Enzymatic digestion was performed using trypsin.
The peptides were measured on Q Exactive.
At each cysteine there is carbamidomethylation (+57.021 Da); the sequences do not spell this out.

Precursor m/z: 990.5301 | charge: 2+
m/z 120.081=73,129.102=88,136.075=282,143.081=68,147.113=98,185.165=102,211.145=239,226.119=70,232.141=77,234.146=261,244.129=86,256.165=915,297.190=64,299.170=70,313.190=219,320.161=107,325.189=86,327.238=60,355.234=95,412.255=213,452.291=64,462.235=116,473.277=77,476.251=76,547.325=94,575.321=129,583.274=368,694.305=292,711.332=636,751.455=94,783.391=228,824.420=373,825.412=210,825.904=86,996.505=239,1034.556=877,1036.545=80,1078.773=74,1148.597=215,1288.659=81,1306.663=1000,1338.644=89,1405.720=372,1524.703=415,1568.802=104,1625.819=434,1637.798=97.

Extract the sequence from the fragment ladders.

The neutral mass of the precursor (m/z 990.5301, 2+) is 1979.046 Da.

y series, read from the C-terminus, beginning at water plus a proton (19.018):
y1 147.113: +128.095 = K
y2 234.146: +87.033 = S
y ion 583.274: +349.128 = a gap, perhaps W + Y
y ion 711.332: +128.058 = Q
y ion 824.420: +113.088 = L/I
y ion 1034.556: +210.136 = a gap, perhaps L/I + P
y ion 1148.597: +114.041 = N
y ion 1306.663: +158.066 = a gap, perhaps A + S, or G + T
y ion 1405.720: +99.057 = V
y ion 1568.802: +163.082 = Y
y ion 1625.819: +57.017 = G
The last y ion falls 354.23 short of MH+, which corresponds to an unread stretch

b series, read from the N-terminus, starting from a proton (1.007):
b2 143.081: +142.074 = a gap consistent with A + A
b3 256.165: +113.084 = L/I
b4 355.234: +99.069 = V
b5 412.255: +57.021 = G
b6 575.321: +163.066 = Y

From these steps alone: [gap 142.074]LVGYV[gap 158.066]N[gap 210.136]LQ[gap 349.128]SK. Mass does not tell L from I, so L stands for either.

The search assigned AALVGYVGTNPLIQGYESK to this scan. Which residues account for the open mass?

Gap 142.074 -> AA (142.074)
Gap 158.066 -> GT (158.069)
Gap 210.136 -> PL (210.137)
Gap 349.128 -> GYE (349.127)
Whole peptide: calculated 1979.036 Da, measured 1979.046.

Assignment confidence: 99%
Ion assignments: 1306.66 [y12] | 256.17 [b3] | 1034.56 [y9] | 711.33 [y6] | 1625.82 [y15] | 824.42 [y7] | 1405.72 [y13] | 583.27 [y5] | 694.31 [y6-NH3] | 136.08 [Y immonium] | 234.15 [y2] | 211.15 [PL internal] | 1148.60 [y10] | 412.26 [b5] | 575.32 [b6] | 462.24 [IQGY internal] | 320.16 [VGY internal] | 1568.80 [y14] | 147.11 [y1] | 355.23 [b4] | 547.33 [a6] | 129.10 [y1-H2O] | 325.19 [NPL internal] | 1288.66 [y12-H2O] | 299.17 [IQG internal] | 143.08 [b2] | 452.29 [PLIQ internal] | 327.24 [a4]